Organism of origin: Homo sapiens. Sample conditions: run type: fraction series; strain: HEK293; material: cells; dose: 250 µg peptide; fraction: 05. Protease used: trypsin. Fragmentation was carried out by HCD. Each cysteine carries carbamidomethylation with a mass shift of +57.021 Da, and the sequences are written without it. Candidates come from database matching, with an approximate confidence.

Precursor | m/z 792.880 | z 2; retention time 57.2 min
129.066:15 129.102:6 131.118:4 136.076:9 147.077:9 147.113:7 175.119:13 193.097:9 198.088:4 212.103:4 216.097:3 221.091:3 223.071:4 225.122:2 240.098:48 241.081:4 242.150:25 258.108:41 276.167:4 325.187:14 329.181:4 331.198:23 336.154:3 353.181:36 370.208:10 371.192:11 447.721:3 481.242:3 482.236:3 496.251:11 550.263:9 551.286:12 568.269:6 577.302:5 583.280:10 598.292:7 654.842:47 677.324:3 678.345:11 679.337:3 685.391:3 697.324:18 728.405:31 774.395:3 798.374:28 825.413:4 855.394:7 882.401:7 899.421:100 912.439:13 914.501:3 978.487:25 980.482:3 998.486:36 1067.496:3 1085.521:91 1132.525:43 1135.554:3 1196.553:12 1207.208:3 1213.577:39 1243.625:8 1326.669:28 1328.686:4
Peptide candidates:
1) EQLQSVTTNSGYTR via the M+1 peak: 0.90
Formula: C65H106N20O26
Theoretical neutral mass: 1582.7587 Da
Protein match: TP53-binding protein 1 (TP53BP1, Q12888)
Location: 193-206
Taxon: Homo sapiens
Measured neutral mass: 1583.745 Da (M+1 peak)
Explained peaks: 175.119 y(1), 276.167 y(2), 496.251 y(4), 583.280 y(5), 697.324 y(6), 798.374 y(7), 899.421 y(8), 998.486 y(9), 1085.521 y(10), 1213.577 y(11), 1326.669 y(12), 258.108 b(2), 371.192 b(3), 882.401 y(8)-NH3, 980.482 y(9)-H2O, 1196.553 y(11)-NH3, 598.292 y(11)-H2O^2, 240.098 b(2)-H2O, 241.081 b(2)-NH3, 353.181 b(3)-H2O, 481.242 b(4)-H2O, 568.269 b(5)-H2O, 193.097 int(GY-CO), 198.088 int(QS-H2O), 216.097 int(QS), 221.091 int(GY), 242.150 int(QL), 329.181 int(LQS), 370.208 int(QLQ), 136.076 immonium Y